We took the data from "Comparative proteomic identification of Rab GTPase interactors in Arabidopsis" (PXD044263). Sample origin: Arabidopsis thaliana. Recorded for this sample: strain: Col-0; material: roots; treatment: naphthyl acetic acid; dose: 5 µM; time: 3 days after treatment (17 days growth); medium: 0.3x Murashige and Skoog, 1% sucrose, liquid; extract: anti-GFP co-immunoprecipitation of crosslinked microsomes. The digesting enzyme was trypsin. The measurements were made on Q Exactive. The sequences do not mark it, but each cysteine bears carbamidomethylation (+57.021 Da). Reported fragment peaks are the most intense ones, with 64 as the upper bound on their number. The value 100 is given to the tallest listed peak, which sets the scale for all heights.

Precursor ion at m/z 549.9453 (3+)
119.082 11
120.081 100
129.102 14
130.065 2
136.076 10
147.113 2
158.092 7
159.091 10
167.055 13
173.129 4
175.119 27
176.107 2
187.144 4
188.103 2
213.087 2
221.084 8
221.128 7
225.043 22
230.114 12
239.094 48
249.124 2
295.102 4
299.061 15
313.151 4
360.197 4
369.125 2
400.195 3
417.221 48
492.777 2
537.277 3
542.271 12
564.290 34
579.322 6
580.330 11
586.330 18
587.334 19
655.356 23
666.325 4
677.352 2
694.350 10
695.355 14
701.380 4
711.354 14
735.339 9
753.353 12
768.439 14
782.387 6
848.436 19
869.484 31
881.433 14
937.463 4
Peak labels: 175.12: y1 +R, 360.20: y4 +GGA, 417.22: y5 +G, 564.29: y6 +F, 711.35: y7 +F, 782.39: y8 +A, 537.28: b5, 666.33: b6 +E, 753.35: b7 +S, 937.46: b9 +IA, 158.09: y1-NH3, 400.20: y5-NH3, 735.34: b7-H2O, 848.44: b8-H2O, 120.08: imm(F)
Proposed peptides: {"LNTHAESIAFFGGGAR": 0.99}
Explained intensity: 44%